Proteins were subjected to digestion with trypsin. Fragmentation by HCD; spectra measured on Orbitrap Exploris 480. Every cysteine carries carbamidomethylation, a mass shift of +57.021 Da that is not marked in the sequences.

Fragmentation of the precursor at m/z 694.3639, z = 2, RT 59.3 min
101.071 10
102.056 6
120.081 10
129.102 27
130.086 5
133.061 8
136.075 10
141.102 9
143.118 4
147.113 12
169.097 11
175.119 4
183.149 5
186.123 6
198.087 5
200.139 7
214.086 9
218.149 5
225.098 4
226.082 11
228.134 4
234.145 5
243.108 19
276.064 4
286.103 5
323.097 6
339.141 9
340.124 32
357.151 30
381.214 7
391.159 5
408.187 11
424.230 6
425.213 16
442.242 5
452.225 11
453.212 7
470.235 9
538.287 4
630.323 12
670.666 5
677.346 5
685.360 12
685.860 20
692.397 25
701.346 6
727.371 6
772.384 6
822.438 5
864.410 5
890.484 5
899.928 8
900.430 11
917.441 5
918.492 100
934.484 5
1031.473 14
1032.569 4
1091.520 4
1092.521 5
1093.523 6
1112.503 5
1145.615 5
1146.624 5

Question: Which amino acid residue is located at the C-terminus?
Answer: The residue is lysine (K).

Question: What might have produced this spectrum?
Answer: QNNIPEPTLYAK
Confidence: 0.99

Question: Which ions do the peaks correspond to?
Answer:
mz,ion
147.113,y1
218.149,y2
381.214,y3
692.397,y6
918.492,y8
1145.615,y10
243.108,b2
357.151,b3
470.235,b4
129.102,y1-H2O
130.086,y1-NH3
200.139,y2-H2O
225.098,b2-H2O
226.082,b2-NH3
339.141,b3-H2O
340.124,b3-NH3
452.225,b4-H2O
453.212,b4-NH3
101.071,a1
442.242,a4
685.360,precursor-H2O++
228.134,internal NI
538.287,internal PEPTL
701.346,internal PEPTLY
102.056,imm(E)
136.075,imm(Y)
685.860,precursor-H2O++ 13C
1146.624,y10 13C

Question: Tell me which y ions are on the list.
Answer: y1, y2, y3, y6, y8 and y10.